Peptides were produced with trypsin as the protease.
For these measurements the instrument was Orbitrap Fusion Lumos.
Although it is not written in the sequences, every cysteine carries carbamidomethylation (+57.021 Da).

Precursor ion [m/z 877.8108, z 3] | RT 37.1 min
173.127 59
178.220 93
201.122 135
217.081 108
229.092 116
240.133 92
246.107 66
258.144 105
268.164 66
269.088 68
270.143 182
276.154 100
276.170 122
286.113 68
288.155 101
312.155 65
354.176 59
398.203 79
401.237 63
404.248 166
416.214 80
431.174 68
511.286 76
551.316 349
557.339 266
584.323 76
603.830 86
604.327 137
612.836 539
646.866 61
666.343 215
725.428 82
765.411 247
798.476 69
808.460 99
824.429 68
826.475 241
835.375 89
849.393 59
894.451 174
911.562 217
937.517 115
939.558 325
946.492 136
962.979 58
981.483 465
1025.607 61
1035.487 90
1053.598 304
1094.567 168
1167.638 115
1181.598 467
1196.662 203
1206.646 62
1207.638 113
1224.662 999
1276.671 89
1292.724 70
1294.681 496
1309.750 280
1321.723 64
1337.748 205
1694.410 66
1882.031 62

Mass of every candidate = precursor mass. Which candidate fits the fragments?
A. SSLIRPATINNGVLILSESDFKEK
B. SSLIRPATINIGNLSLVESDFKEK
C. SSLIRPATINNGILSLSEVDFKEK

(C)
b and y ions that find a matching peak: 15 for A, 16 for B and 22 for C.

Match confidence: confident
Peak assignments:
* 276.15 = y2 +EK
* 404.25 = y3 +K
* 551.32 = y4 +F
* 666.34 = y5 +D
* 765.41 = y6 +V
* 894.45 = y7 +E
* 981.48 = y8 +S
* 1094.57 = y9 +L
* 1181.60 = y10 +S
* 1294.68 = y11 +L
* 288.16 = b3 +SSL
* 401.24 = b4 +I
* 557.34 = b5 +R
* 725.43 = b7 +PA
* 826.48 = b8 +T
* 939.56 = b9 +I
* 1053.60 = b10 +N
* 1167.64 = b11 +N
* 584.32 = b11(2+)
* 1224.66 = b12 +G
* 612.84 = b12(2+)
* 1337.75 = b13 +I
* 258.14 = y2-H2O
* 1276.67 = y11-H2O
* 270.14 = b3-H2O
* 808.46 = b8-H2O
* 1206.65 = b12-H2O
* 1207.64 = b12-NH3
* 603.83 = b12-H2O(2+)
* 604.33 = b12-NH3(2+)
* 798.48 = a8
* 911.56 = a9
* 1025.61 = a10
* 1196.66 = a12
* 1309.75 = a13
* 173.13 = int SL-CO
* 201.12 = int SL
* 217.08 = int SE
* 229.09 = int NN
* 276.17 = int FK
* 286.11 = int NNG
* 431.17 = int SEVD